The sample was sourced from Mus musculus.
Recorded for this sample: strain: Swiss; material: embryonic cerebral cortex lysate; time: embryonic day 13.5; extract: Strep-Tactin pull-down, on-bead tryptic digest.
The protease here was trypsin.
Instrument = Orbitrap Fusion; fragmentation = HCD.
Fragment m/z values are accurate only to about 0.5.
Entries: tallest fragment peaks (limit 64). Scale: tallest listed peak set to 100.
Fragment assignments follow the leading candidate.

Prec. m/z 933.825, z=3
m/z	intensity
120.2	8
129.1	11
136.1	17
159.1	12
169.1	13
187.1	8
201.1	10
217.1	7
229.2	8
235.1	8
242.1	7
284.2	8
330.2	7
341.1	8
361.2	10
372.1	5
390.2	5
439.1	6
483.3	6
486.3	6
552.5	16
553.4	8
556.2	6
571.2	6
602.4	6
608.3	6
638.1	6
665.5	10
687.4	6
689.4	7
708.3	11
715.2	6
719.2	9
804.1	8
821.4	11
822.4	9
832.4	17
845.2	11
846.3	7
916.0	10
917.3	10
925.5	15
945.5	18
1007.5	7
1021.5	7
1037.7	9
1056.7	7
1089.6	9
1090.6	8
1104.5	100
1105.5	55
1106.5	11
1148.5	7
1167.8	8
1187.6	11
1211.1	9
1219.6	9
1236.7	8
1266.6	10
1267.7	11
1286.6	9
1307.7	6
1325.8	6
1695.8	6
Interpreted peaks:
y(10) 1104.5
y(10) M+1 1105.5
b(9) 945.5
imm. Y 136.1
b(8) 832.4
y(6) 708.3
y(7) 821.4
b(21)-H2O++ 1037.7
b(11) 1089.6
b(7) 719.2
y(12)-H2O 1286.6
b(5)++ 229.2
imm. F 120.2
y(9) 1007.5
b(6) 556.2
b(13)-H2O++ 608.3
b(17) 1695.8
a(4) 372.1
Top hit: AAEKGVYIIGSSGFDSIPADLGVLYTR [0.90]
Chemical formula: C127H199N31O40
Matched intensity: 45%
Cleavages seen: 10 of 26
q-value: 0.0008
From protein: Saccharopine dehydrogenase-like oxidoreductase (Sccpdh, Q8R127)
Observed mass: 2798.453 Da
Order not fixed by the main ion series: A1-G5, G10-S11, S12-I17, A19-D20, G22-R27